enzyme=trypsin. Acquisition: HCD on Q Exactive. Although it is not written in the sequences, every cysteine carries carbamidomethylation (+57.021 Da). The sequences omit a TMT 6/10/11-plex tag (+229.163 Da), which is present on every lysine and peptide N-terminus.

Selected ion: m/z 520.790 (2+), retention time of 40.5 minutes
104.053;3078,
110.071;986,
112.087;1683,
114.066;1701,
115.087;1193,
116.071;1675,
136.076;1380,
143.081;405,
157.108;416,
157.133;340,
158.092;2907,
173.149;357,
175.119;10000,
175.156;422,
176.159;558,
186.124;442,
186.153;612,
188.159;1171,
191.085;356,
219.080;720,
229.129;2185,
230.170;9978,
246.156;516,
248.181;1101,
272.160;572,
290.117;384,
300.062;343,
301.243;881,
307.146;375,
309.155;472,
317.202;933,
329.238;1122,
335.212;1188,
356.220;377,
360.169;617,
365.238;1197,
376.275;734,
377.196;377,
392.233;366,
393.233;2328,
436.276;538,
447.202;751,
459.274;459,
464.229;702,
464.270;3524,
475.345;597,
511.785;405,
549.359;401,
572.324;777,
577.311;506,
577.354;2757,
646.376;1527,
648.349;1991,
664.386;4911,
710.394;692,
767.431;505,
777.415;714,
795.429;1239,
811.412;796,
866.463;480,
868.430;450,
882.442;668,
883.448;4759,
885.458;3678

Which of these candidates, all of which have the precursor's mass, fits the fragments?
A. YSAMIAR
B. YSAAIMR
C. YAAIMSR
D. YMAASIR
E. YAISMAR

Choice E, YAISMAR.

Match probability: 0.99
Ions assigned: imm(M) at 104.053, imm(R-NH3) at 112.087, imm(Y) at 136.076, y_1-H2O at 157.108, y_1-NH3 at 158.092, y_1 at 175.119, internal SM-CO at 191.085, internal SM at 219.080, y_2-NH3 at 229.129, cleaved tag at 230.170, y_2 at 246.156, internal AIS at 272.160, internal SMA at 290.117, y_3-NH3 at 360.169, a_1 at 365.238, y_3 at 377.196, b_1 at 393.233, a_2 at 436.276, y_4-NH3 at 447.202, y_4 at 464.229, b_2 at 464.270, p-H2O²⁺ at 511.785, a_3 at 549.359, y_5 at 577.311, b_3 at 577.354, b_4-H2O at 646.376, y_6 at 648.349, b_4 at 664.386, a_5 at 767.431, b_5-H2O at 777.415, b_5 at 795.429, b_6 at 866.463